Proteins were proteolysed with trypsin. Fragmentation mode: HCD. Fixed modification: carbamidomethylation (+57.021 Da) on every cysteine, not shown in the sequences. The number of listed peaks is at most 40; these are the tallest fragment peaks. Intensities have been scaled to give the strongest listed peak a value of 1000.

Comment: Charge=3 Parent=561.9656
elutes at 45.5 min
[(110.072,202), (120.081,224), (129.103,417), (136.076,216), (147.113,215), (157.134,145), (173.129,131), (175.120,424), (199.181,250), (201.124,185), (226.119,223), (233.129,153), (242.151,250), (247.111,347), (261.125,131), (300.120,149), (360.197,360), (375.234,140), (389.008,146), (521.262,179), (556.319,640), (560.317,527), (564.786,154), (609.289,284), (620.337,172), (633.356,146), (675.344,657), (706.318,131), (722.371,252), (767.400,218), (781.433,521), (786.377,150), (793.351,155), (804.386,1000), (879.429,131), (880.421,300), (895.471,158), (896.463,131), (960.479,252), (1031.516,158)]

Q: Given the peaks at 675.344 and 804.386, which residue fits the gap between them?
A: For a gap of 129.042, the match is glutamate (E), with residue mass 129.043.

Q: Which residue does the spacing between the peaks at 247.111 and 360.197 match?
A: The spacing comes out at 113.086. That corresponds to leucine or isoleucine (L/I), residue mass 113.084.

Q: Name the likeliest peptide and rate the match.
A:
- VM(+15.99)IPVPAGVEDGQTVR (secure, 99%)

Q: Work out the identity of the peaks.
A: 173.129 internal TV-CO, 175.120 y1+, 201.124 internal TV, 226.119 internal PAG, 247.111 b2+, 360.197 b3+, 375.234 y3+, 556.319 b5+, 560.317 y5+, 564.786 y11++, 675.344 y6+, 781.433 b8+, 786.377 y7-H2O+, 804.386 y7+, 960.479 y9+, 1031.516 y10+

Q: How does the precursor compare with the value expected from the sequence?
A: The calculated value is m/z 561.9627, and the resulting error is +5.2 ppm.

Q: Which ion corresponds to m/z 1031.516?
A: The peak at m/z 1031.516 comes from y10+, that is, the last 10 residues (AGVEDGQTVR), charge 1+.